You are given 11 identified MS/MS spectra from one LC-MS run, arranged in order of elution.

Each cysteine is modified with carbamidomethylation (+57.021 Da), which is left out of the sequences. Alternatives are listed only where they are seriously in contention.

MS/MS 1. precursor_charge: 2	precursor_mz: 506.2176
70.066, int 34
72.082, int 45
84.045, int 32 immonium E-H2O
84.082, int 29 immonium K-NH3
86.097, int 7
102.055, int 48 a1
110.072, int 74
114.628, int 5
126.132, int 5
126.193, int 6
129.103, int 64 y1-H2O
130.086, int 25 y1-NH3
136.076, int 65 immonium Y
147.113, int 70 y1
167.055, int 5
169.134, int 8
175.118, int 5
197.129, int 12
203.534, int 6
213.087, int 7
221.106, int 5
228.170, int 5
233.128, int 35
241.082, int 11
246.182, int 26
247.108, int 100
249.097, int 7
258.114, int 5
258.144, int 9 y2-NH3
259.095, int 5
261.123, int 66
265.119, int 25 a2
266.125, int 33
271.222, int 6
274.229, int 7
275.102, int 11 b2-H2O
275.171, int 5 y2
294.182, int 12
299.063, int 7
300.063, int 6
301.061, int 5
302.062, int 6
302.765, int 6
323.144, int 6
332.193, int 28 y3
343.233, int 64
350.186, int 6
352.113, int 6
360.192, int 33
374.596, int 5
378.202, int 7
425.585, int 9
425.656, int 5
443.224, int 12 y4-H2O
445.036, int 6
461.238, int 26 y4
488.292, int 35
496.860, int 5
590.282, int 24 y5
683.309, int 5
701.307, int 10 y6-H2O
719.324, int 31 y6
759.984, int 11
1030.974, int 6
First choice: EYEEEGQK
Conf.: 0.99
Mods: none
Monoisotopic mass: 1010.4193 Da

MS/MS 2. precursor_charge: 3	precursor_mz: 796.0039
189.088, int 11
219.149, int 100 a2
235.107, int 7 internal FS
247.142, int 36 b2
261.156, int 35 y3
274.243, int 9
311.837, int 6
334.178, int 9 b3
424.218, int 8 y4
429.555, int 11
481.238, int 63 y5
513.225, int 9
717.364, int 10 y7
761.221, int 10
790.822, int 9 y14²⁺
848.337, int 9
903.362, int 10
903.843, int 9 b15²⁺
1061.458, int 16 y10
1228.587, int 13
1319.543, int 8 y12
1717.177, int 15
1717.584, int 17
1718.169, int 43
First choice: VFSETQNNM[Oxidation]EENDDHVGYGGK
Conf.: 0.99
Mods: oxidation on M9
Monoisotopic mass: 2384.9815 Da

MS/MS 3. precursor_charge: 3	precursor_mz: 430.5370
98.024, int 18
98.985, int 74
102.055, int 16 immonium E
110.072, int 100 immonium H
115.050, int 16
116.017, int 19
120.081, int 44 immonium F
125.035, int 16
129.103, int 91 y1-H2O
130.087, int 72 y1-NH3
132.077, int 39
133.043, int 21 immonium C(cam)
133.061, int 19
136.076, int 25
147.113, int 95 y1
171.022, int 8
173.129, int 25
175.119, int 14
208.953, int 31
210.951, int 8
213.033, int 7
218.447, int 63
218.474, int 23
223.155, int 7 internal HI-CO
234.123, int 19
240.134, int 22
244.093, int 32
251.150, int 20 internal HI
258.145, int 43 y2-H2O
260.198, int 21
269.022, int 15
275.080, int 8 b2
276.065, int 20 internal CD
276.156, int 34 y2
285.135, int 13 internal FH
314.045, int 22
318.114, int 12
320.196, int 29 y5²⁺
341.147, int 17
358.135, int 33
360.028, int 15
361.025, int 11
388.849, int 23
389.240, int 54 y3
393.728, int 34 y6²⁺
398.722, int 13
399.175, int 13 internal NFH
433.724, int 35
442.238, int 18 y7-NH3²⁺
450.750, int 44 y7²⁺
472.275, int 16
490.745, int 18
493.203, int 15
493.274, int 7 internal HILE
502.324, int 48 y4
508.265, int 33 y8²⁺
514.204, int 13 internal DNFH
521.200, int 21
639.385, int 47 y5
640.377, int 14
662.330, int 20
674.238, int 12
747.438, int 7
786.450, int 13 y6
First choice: NCDNFHILEK
Conf.: 0.99
Mods: only the fixed ones
Monoisotopic mass: 1288.5870 Da

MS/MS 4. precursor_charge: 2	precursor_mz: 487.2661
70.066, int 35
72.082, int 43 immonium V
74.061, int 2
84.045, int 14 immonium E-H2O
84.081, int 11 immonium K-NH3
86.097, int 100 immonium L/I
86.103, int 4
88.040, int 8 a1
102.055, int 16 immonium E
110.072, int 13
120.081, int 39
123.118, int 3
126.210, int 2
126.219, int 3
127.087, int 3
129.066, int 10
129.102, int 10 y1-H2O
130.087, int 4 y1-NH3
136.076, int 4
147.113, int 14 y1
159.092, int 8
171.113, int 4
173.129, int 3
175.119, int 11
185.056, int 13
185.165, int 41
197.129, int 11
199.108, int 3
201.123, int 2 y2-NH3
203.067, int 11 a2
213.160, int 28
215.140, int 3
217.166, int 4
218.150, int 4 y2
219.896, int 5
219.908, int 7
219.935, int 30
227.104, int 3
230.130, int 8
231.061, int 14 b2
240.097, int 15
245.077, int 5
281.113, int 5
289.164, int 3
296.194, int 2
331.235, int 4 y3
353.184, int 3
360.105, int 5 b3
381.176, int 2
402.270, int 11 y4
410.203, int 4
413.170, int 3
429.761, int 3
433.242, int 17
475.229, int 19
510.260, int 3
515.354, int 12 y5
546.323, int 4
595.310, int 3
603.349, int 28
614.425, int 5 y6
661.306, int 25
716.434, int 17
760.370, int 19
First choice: DDEVIALAK
Conf.: 0.99
Mods: none
Monoisotopic mass: 972.5128 Da

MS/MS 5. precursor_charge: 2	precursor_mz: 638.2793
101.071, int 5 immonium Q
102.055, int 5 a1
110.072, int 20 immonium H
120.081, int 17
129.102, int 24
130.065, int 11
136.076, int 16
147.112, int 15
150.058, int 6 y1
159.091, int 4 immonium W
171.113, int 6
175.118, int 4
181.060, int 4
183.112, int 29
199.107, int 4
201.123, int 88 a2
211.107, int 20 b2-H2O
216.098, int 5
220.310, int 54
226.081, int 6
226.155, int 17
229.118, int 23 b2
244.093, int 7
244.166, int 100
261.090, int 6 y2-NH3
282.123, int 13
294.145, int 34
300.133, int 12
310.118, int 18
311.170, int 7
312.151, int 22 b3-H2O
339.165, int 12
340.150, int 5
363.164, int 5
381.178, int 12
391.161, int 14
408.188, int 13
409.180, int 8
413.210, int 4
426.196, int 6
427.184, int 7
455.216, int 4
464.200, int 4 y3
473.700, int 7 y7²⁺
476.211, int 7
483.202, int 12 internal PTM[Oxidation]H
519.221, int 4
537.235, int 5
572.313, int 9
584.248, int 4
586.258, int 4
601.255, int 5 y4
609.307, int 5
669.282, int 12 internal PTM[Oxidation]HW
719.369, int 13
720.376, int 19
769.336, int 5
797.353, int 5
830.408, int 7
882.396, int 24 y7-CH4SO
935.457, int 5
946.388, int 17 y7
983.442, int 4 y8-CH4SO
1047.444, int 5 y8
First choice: EVTPTM[Oxidation]HWQM
Conf.: 0.99
Mods: oxidation on M6
Monoisotopic mass: 1274.5424 Da

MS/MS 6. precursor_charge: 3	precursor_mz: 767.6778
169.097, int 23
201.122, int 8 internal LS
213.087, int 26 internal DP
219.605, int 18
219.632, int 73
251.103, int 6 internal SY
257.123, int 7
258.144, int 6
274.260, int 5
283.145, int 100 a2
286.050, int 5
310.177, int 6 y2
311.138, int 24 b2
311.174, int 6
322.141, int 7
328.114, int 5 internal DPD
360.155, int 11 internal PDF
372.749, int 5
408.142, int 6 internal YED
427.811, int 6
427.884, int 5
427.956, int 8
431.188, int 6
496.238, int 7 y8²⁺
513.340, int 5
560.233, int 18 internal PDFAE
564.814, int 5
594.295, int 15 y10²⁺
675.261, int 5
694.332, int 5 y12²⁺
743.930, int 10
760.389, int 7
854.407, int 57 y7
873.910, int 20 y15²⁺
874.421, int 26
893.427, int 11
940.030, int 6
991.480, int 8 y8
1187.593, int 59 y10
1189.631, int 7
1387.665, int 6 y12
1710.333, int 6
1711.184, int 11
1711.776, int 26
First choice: FYEDPDFAEPVHPSCLSYK
Conf.: 0.90
Mods: only the fixed ones
Monoisotopic mass: 2300.0096 Da

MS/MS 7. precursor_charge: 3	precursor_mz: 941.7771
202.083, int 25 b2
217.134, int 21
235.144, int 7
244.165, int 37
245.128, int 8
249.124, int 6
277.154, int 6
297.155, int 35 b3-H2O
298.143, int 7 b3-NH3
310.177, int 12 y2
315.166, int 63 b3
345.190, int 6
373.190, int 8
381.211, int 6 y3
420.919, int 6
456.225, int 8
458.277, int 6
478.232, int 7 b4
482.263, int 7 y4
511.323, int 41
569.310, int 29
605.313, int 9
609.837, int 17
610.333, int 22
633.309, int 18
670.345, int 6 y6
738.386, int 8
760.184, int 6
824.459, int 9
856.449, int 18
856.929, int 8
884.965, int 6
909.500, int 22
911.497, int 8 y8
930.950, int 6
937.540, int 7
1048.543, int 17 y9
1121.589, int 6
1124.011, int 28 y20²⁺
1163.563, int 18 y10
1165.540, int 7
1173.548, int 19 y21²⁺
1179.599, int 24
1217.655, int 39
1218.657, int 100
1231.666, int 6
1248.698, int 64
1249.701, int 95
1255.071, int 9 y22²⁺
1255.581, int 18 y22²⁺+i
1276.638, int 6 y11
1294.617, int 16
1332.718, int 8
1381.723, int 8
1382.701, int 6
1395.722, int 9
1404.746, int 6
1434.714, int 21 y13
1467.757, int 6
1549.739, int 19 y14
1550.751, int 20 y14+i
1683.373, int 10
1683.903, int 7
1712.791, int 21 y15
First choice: NSIYVGDNTFYDSALDHQLSTTAYK
Conf.: 0.99
Mods: none
Monoisotopic mass: 2822.3035 Da

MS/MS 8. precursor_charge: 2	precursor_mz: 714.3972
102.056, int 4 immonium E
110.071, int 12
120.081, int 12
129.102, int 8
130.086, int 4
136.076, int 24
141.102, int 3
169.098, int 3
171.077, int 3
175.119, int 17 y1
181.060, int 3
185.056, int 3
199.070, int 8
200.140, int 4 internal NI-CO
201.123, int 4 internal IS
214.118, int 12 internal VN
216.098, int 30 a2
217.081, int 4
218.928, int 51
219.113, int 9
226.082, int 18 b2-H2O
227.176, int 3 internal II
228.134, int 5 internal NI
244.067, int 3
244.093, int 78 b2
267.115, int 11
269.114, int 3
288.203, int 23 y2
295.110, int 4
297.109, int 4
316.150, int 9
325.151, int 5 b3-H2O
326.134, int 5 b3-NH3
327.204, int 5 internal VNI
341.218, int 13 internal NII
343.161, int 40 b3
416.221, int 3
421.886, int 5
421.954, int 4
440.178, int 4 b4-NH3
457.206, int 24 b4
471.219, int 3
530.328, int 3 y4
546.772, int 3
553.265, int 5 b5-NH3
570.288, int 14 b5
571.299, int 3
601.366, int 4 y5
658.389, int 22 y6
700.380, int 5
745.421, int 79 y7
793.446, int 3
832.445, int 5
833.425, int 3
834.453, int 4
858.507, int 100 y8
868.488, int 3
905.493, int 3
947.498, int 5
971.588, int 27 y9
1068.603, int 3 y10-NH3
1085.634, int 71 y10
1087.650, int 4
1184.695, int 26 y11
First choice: NEVNIISGALELR
Conf.: 0.99
Mods: none
Monoisotopic mass: 1426.7780 Da

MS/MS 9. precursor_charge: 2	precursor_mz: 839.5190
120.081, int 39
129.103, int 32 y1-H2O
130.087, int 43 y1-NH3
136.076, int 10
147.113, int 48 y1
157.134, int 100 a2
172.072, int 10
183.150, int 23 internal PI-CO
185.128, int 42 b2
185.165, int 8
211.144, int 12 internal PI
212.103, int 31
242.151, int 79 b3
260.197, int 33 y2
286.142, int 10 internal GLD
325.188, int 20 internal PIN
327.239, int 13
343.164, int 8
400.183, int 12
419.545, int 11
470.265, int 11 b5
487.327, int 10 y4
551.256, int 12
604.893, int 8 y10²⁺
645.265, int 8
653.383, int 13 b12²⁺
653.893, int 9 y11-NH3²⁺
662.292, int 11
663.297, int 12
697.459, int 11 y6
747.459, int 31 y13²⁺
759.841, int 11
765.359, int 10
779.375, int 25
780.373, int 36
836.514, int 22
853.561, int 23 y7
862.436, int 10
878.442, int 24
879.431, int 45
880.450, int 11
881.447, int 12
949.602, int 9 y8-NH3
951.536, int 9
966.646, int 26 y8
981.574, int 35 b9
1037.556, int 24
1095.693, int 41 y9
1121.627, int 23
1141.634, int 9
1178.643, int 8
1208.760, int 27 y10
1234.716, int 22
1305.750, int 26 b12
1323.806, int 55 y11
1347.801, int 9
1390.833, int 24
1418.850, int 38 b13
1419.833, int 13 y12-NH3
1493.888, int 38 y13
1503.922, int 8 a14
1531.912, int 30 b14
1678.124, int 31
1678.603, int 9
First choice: AIGLDLELRPINLLK
Conf.: 0.99
Mods: none
Monoisotopic mass: 1677.0189 Da

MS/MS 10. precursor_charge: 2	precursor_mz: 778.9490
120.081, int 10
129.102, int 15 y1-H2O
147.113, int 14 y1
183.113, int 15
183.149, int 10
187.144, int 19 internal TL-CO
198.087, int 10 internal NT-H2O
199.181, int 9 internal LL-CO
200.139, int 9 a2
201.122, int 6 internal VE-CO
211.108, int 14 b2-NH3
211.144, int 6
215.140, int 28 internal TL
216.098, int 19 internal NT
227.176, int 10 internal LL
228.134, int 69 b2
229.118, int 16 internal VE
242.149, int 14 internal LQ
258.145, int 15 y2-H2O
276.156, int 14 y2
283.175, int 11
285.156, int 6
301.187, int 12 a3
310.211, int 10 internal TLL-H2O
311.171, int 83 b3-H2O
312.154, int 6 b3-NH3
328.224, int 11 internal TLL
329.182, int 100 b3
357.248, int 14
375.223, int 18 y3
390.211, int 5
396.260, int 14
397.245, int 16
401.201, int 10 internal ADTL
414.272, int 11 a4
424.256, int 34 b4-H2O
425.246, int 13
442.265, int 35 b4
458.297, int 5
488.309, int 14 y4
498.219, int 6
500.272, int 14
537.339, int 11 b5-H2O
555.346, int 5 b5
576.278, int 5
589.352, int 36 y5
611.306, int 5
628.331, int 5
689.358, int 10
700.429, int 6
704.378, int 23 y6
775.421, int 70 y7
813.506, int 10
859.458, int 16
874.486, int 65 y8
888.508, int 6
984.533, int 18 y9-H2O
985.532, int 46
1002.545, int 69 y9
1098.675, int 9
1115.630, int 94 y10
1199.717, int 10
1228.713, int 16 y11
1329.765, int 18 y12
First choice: INTLLQVADTLVEK
Conf.: 0.99
Mods: none
Monoisotopic mass: 1555.8821 Da

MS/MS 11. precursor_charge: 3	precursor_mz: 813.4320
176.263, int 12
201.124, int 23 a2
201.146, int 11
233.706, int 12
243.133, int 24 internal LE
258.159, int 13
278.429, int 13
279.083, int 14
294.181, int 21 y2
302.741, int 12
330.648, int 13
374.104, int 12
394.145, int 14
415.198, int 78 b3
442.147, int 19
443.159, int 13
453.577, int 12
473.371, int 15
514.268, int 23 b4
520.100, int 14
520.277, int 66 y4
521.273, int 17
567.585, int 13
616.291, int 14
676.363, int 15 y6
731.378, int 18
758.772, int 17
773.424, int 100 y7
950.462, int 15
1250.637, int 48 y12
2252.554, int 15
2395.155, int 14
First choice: DLWVLEIFATPGSHVPGVPEFK
Conf.: 0.90
Mods: none
Monoisotopic mass: 2437.2682 Da

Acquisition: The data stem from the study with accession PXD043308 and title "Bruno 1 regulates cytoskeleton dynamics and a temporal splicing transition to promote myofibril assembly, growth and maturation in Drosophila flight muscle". In terms of species, the sample is from Drosophila melanogaster. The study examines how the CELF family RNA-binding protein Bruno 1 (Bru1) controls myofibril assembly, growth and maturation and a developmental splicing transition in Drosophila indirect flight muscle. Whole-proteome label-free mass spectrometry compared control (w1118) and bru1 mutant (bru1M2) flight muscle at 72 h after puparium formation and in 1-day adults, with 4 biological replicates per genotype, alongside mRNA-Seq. Conditions of this sample: material: flight muscle. Digestion was done with trypsin. Instrument: Q Exactive HF, HCD.